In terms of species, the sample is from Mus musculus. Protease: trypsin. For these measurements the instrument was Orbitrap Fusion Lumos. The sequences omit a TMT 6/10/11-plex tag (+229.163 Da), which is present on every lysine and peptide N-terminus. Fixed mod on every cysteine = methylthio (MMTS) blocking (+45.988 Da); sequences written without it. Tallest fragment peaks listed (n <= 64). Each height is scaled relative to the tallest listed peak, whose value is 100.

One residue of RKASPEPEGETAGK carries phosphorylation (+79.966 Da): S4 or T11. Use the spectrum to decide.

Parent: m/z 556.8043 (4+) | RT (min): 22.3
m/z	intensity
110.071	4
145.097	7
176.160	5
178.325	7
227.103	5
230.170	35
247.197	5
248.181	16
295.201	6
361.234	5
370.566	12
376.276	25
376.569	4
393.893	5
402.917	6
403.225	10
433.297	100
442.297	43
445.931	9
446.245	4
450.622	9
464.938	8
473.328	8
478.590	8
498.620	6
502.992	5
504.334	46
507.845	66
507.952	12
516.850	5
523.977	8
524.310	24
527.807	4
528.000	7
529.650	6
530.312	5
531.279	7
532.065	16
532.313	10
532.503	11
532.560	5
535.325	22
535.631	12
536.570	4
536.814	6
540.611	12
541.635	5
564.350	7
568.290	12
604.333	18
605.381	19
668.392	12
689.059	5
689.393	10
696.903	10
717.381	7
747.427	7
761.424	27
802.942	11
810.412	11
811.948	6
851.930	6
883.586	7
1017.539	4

It is S4, and not T11, that fits b10^3 at 540.611, b6^2 at 604.333 and y4 at 605.381. The residue carrying it is S4: RKAS[+79.9663]PEPEGETAGK.

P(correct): 0.99
Fragment assignments: internal-PE at 227.10; cleaved tag at 230.17; y1 at 376.28; b6^3 at 403.23; y2 at 433.30; b4-H3PO4^2 at 442.30; b8^3 at 478.59; y3 at 504.33; precursor-H3PO4^4 at 532.31; precursor-H3PO4^4 13C at 532.56; b10^3 at 540.61; b6^2 at 604.33; y4 at 605.38; b8-H3PO4^2 at 668.39; b9-H3PO4^2 at 696.90; b8^2 at 717.38; b10-H3PO4^2 at 761.42; b10^2 at 810.41; b11-H3PO4^2 at 811.95; b11-H2O^2 at 851.93; b4-H3PO4 at 883.59; y8 at 1017.54